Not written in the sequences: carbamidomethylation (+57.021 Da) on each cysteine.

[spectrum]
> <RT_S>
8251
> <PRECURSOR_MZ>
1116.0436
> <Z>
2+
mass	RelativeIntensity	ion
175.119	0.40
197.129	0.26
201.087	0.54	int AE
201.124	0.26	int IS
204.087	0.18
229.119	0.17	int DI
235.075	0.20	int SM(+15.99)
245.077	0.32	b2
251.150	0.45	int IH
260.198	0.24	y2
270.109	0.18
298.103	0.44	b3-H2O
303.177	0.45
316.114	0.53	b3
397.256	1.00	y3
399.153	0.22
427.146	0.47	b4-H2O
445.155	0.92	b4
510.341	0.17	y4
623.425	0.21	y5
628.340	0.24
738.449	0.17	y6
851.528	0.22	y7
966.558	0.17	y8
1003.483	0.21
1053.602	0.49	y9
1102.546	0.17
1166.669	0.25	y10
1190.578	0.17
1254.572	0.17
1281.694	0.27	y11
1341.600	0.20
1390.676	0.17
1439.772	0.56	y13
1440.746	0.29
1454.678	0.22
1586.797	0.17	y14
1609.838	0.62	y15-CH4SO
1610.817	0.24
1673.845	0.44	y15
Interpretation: EDAEISM(+15.99)GTDISDIDLIHIK
Certainty: 99%
Modified residues: oxidation on M7
Formula: C94H155N23O37S
Monoisotopic mass: 2230.0675 Da
Error: +2.3 ppm
Bond coverage: 16 of 19
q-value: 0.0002
Source protein: Nop domain-containing protein (nol-58, O45012)
Residues: 234-253
Taxon: Caenorhabditis elegans
Order taken from the database: E1-D2, G8-T9, I19-K20

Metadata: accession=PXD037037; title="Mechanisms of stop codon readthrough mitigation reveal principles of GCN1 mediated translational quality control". Species in the dataset: Caenorhabditis elegans and Homo sapiens. The peptides result from digestion with trypsin. Setup: Q Exactive HF, HCD.